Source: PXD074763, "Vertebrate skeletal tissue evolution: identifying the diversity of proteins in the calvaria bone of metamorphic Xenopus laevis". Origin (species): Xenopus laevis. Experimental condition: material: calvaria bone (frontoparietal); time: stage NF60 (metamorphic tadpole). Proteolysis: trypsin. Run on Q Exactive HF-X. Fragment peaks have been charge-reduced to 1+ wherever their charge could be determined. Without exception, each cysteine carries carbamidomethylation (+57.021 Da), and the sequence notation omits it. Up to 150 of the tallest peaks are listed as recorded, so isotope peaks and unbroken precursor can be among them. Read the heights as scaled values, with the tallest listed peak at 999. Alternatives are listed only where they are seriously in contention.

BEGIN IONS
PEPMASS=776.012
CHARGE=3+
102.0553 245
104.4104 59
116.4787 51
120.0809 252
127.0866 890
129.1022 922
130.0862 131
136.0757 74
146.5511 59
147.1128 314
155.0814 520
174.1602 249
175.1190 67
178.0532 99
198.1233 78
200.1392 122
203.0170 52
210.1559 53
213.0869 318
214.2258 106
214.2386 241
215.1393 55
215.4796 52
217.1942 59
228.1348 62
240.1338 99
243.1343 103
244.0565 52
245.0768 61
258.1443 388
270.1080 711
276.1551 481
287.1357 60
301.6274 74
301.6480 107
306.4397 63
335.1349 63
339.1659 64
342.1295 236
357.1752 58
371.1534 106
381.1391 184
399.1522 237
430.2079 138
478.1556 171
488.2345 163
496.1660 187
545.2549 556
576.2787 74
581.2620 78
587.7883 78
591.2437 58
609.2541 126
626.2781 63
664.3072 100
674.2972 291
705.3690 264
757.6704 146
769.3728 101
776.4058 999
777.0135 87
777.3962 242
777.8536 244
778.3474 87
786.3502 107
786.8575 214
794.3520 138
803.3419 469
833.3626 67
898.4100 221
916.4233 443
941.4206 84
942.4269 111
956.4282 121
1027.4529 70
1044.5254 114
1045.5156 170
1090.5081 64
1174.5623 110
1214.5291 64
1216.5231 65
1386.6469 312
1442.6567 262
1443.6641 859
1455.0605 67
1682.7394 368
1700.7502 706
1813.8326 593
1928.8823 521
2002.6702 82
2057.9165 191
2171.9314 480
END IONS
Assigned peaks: 147.1128: y1+, 276.1551: y2+, 488.2345: y4+, 545.2549: y5+, 674.2972: y6+, 803.3419: y7+, 916.4233: y8+, 1044.5254: y9+, 1442.6567: y13+, 786.3502: y14++, 1700.7502: y15+, 1813.8326: y16+, 2171.9314: y19+, 155.0814: b2+, 270.1080: b3+, 399.1522: b4+, 626.2781: b6+, 129.1022: y1-H2O+, 130.0862: y1-NH3+, 258.1443: y2-H2O+, 898.4100: y8-H2O+, 1682.7394: y15-H2O+, 381.1391: b4-H2O+, 496.1660: b5-NH3+, 609.2541: b6-NH3+, 127.0866: a2+, 371.1534: a4+, 200.1392: int. NL-CO, 213.0869: int. PD, 215.1393: int. LE-CO, 228.1348: int. NL, 243.1343: int. LE, 245.0768: int. DE, 339.1659: int. ENL-H2O, 342.1295: int. PDE, 357.1752: int. ENL, 102.0553: immonium E
What it could be:
- GPDENLEEGPDEKLEEGPDEK | 99%
PTMs: none | Theoretical neutral mass: 2325.0132 Da | Bond coverage: 15 of 20 | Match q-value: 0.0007 | Taxon: Xenopus laevis | Precursor neutral mass: 2325.014 Da | Stretches of unproven order: G1-P2, G9-E12, P18-D19